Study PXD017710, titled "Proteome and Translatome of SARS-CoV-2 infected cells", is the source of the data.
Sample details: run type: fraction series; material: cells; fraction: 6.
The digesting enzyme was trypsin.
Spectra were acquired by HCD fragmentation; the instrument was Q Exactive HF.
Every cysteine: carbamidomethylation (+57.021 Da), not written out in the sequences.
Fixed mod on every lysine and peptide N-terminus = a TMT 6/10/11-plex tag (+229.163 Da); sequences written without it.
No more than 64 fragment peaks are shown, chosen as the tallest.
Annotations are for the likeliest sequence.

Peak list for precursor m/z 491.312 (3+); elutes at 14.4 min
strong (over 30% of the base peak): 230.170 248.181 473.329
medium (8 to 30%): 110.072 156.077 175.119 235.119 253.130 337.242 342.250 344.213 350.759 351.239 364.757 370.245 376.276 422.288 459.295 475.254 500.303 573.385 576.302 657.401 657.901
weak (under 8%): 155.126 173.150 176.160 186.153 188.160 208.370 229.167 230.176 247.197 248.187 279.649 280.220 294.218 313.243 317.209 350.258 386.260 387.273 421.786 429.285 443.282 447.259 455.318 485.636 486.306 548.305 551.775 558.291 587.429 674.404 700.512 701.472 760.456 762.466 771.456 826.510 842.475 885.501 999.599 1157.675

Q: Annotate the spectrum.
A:
y1 +K: 376.276
y2 +P: 473.329
y4 +SN: 674.404
y5 +P: 771.456
y6 +N: 885.501
b1 +K: 587.429
b1²⁺: 294.218
b2 +N: 701.472
b2²⁺: 351.239
b4²⁺ +PS: 443.282
b5 +N: 999.599
b5²⁺: 500.303
y2-H2O: 455.318
prec-NH3³⁺: 485.636
tag ion: 230.170

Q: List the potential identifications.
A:
#1 KNPSNPK, 0.99

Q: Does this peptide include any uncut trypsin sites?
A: Total missed: 1 (after K1).

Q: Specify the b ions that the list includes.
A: b1, b2, b4 and b5.